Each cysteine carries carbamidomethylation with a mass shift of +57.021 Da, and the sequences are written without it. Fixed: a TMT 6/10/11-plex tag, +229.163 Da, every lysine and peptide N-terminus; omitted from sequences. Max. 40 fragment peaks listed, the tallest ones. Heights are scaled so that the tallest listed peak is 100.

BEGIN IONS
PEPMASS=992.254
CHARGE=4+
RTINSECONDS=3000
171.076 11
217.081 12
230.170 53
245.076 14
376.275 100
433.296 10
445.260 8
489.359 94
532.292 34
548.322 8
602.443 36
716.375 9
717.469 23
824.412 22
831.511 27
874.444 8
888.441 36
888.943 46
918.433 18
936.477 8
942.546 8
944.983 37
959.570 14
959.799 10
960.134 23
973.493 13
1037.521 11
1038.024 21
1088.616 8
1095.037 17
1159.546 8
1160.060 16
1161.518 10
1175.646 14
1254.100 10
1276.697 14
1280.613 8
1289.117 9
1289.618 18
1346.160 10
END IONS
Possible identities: {"SAGSPSSDQDEKQLGQDESTAITSEQNDILK": 0.99}
Elemental formula: C156[13C]12H276N41[15N]3O65
Share of listed intensity explained: 87%
Source protein: Protein PRRC2C (Prrc2c, Q3TLH4)
Organism: Mus musculus
Labelled peaks: [(376.275, "y1"), (489.359, "y2"), (602.443, "y3"), (717.469, "y4"), (831.511, "y5"), (959.570, "y6"), (1088.616, "y7"), (1175.646, "y8"), (1276.697, "y9"), (445.260, "b3"), (532.292, "b4"), (716.375, "b6"), (918.433, "b8"), (1161.518, "b10"), (824.412, "b12^2"), (888.441, "b13^2"), (944.983, "b14^2"), (973.493, "b15^2"), (1037.521, "b16^2"), (1095.037, "b17^2"), (1289.117, "b21^2"), (942.546, "y6-NH3"), (936.477, "b14-NH3^2"), (1280.613, "b21-NH3^2"), (217.081, "internal ES"), (245.076, "internal DE"), (230.170, "whole tag"), (888.943, "b13^2 13C"), (1038.024, "b16^2 13C"), (1289.618, "b21^2 13C")]

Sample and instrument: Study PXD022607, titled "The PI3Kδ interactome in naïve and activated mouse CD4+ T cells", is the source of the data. Organism: Mus musculus. The sample: material: CD4+ T cell blasts; extract: streptavidin affinity purification; mixed: p110δ-AviTag vs control pull-down, unstimulated vs TCR-stimulated. Enzyme: trypsin. These are HCD spectra acquired on Q Exactive Plus.